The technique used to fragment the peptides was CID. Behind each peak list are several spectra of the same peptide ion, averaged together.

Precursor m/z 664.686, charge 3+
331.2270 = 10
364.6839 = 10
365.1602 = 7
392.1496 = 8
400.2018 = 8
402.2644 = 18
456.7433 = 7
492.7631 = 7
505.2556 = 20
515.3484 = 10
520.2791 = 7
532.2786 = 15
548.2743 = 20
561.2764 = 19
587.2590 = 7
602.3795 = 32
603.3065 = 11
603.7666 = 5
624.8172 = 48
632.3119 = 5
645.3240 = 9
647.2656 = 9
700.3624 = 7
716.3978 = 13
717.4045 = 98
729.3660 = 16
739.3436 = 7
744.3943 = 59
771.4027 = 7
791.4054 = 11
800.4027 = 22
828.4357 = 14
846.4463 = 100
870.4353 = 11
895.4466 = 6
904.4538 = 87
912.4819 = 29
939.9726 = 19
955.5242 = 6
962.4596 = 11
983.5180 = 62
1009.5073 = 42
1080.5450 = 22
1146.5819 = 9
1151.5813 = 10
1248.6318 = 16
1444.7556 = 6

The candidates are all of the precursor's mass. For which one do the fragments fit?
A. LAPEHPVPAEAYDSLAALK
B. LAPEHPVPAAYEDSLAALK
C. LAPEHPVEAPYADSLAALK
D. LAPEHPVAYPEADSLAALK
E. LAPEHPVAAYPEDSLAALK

Best fit: B
Totals of matched b and y ions: 19 for A, 24 for B, 15 for C, 15 for D and 17 for E.

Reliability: near certain, 99%
Annotation: y3 at 331.2270, y4 at 402.2644, y5 at 515.3484, y6 at 602.3795, y7 at 717.4045, y8 at 846.4463, y9 at 1009.5073, y9++ at 505.2556, y10 at 1080.5450, y11 at 1151.5813, y12 at 1248.6318, y12++ at 624.8172, y14 at 1444.7556, y15++ at 791.4054, y17++ at 904.4538, y17+++ at 603.3065, y18++ at 939.9726, b5 at 548.2743, b6 at 645.3240, b7 at 744.3943, b9 at 912.4819, b9++ at 456.7433, b10 at 983.5180, b11 at 1146.5819, b14++ at 739.3436, y8-H2O at 828.4357, y17-H2O++ at 895.4466, a5 at 520.2791, a7 at 716.3978, a10 at 955.5242, internal-PAAYED at 647.2656